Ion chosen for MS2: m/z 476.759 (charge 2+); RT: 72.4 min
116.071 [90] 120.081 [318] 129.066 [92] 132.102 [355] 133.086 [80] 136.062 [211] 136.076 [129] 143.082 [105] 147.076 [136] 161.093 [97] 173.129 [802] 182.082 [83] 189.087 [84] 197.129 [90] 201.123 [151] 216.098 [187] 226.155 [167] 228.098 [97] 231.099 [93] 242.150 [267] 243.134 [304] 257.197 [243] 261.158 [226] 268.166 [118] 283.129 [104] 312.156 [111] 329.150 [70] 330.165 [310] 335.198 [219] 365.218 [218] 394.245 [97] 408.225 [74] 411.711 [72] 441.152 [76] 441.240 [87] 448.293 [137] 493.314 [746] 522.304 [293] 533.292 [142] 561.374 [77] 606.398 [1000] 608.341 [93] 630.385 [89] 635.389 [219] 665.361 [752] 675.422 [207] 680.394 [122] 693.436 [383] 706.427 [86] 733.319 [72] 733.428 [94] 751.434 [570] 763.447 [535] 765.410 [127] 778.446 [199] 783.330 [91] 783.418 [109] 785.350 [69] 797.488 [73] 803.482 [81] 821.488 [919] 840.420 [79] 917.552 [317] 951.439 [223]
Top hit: SSLGSLFNK
Match confidence: probable
Alternatives: -
PTMs: none; Formula: C42H69N11O14; Monoisotopic mass: 951.5025 Da; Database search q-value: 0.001; Protein match: Armadillo repeat-containing X-linked protein 3 (ARMCX3, Q9UH62); Organism: Homo sapiens; Precursor neutral mass: 951.503 Da; Order not shown by the fragments: S5-L6, N8-K9
Peak annotations: Imm-F = 120.081; a2 = 147.076; y2 = 261.158; y3 = 408.225; y5 = 608.341; y6 = 665.361; y7 = 778.446
Probable co-eluting peptide: KPPAVLSQL, charge 2, m/z 476.80; its peaks: y1 = 132.102; b2 = 226.155; b4 = 394.245; b5 = 493.314; b6 = 606.398; y6 = 630.385; b8 = 821.488

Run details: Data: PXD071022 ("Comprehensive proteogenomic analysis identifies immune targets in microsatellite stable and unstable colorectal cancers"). Sample species: Homo sapiens. Recorded for this sample: material: primary tumor tissue (colon); clinical group: gastrointestinal stromal tumor; extract: HLA class I peptides (W6/32 immunoprecipitation). Take into account that no protease digestion was applied to these peptides. Tandem mass spectra were obtained on Orbitrap Ascend.